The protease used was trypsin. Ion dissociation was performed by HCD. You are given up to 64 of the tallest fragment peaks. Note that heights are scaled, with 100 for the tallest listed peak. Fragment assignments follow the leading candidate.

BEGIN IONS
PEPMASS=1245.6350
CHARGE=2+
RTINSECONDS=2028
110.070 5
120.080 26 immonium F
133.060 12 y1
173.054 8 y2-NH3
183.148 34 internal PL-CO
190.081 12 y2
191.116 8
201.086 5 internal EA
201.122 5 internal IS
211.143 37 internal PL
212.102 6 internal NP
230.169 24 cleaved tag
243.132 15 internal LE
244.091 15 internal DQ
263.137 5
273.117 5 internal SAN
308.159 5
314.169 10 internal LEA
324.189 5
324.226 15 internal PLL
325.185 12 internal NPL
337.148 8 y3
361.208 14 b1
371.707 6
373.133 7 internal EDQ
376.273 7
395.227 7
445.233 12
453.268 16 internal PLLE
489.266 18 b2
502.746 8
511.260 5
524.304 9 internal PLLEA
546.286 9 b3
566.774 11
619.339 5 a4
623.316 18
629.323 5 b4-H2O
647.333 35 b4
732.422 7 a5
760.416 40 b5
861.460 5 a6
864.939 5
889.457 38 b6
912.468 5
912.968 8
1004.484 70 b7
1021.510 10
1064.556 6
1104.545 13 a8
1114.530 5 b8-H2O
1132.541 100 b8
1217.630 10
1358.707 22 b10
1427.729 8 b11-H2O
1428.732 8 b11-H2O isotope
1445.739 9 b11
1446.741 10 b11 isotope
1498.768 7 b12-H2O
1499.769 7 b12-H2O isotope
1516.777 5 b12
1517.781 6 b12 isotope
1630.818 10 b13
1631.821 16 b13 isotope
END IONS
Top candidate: (+229.16)-MQGTLEDQIISANPLLEAFGN (99%)
Molecular formula: C106[13C]4H177N26[15N]O36S | Theoretical neutral mass: 2489.2675 Da | Precursor mass error: -4.8 ppm | Backbone bonds with an ion: 15 of 20 | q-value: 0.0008 | Termini: one end was not made by the enzyme | Order taken from the database: P14-A18